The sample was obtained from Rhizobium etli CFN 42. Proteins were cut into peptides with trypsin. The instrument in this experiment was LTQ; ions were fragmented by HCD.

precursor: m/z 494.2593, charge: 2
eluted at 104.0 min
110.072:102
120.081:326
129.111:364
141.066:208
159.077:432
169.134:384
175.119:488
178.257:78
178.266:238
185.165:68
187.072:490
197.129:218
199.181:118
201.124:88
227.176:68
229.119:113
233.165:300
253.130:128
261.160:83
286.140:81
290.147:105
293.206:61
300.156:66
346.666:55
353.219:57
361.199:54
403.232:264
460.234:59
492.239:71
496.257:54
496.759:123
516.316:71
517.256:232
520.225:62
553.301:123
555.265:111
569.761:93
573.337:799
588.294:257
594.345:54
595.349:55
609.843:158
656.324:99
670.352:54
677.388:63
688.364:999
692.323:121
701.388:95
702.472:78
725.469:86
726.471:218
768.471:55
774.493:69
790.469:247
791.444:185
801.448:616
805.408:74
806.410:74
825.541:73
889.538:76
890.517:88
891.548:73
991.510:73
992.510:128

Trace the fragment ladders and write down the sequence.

From precursor m/z 494.2593 and charge 2+, the neutral mass comes to 986.504 Da.

From a start of water plus a proton (19.018), the y ions read from the C-terminal end:
y1 175.119: +156.101 = R
y2 290.147: +115.028 = D
y3 403.232: +113.085 = L/I
y4 516.316: +113.084 = L/I
y5 573.337: +57.021 = G
y6 688.364: +115.027 = D
y7 801.448: +113.084 = L/I
From the last y ion to the intact peptide (MH+): 186.06 = a gap consistent with W, or A + D, or E + G

b fragments, read from the N-terminus, starting with one proton (1.007):
b 187.072: +186.065 = a gap consistent with W, or A + D, or E + G
b 300.156: +113.084 = L/I

These singly charged ions give only part of the sequence: [gap 186.065]LDGLLDR. L is written for L/I.

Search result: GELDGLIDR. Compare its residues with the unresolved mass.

186.065 = GE (calculated 186.064)
Whole peptide: calculated 986.503 Da, measured 986.504.

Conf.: 0.99
Explained peaks:
ion	m/z
a2	159.077
y1	175.119
b2	187.072
internal-LDG	286.140
y2	290.147
b3	300.156
y3	403.232
y4	516.316
y5	573.337
y6-H2O	670.352
y6	688.364
y7	801.448